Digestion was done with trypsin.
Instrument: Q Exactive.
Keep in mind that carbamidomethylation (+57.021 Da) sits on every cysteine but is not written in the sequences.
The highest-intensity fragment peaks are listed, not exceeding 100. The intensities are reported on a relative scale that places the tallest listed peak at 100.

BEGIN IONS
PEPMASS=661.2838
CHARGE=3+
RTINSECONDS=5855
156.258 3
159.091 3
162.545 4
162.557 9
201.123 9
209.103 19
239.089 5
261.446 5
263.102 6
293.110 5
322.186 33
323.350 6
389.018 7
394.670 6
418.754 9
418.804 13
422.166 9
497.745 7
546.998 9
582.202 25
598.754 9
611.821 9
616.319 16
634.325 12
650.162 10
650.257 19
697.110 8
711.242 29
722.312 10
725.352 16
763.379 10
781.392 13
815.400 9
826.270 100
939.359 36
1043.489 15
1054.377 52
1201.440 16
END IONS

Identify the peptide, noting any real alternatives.
AHIPGASFFDIDECCDK
How sure: near certain, 99%

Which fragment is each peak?
b2 (209.103), internal FD (263.102), b3 (322.186), y3 (422.166), y4 (582.202), b7-H2O (616.319), b7 (634.325), y5 (711.242), b8-H2O (763.379), b8 (781.392), y6 (826.270), y7 (939.359), b10 (1043.489), y8 (1054.377), y9 (1201.440)